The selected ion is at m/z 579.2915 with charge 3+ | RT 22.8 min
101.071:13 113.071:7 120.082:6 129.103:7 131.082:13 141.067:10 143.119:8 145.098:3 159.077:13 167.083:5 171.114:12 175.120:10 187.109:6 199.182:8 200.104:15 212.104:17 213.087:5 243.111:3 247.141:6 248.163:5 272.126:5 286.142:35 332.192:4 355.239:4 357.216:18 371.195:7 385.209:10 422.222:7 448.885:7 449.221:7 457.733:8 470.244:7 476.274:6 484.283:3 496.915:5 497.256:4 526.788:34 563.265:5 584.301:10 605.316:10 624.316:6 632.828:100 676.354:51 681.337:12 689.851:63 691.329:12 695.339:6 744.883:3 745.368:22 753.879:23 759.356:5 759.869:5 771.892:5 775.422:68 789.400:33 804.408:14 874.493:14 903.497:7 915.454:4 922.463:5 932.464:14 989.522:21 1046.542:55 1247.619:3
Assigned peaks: {"175.120": "y1 +R", "470.244": "y7^2", "526.788": "y8^2 +I", "584.301": "y9^2 +D", "632.828": "y10^2 +P", "689.851": "y11^2 +N", "753.879": "y12^2 +Q", "789.400": "y13^2 +A", "159.077": "b2 +GT", "922.463": "y7-17", "1247.619": "y10-17", "624.316": "y10-17^2", "681.337": "y11-17^2", "745.368": "y12-17^2", "141.067": "b2-18", "212.104": "b3-18", "131.082": "a2", "200.104": "internal AQ", "213.087": "internal PD", "243.111": "internal QN", "101.071": "Q immonium", "120.082": "F immonium"}
Assignment: GTAQNPDIFFQGRER
Estimated probability: 99%
Mods: none
Matched intensity: 46%
Bond coverage: 8 of 14
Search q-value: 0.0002
From protein: Pyruvate:ferredoxin oxidoreductase (nifJ, A0A4P6HK05)
Residues: 217-231
Observed mass: 1734.853 Da
Order taken from the database: G1-T2, F9-E14

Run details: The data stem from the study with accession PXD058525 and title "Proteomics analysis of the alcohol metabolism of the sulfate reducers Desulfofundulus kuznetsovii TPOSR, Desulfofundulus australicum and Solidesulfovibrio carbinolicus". Sample details: material: cells; genotype: wild type; treatment: electron donor: ethanol; dose: 20 mM; medium: sulfate basal medium with cobalt and vitamin B12; time: mid-exponential phase. Protease for the digest: trypsin. Instrument = Orbitrap Exploris 480; fragmentation = HCD.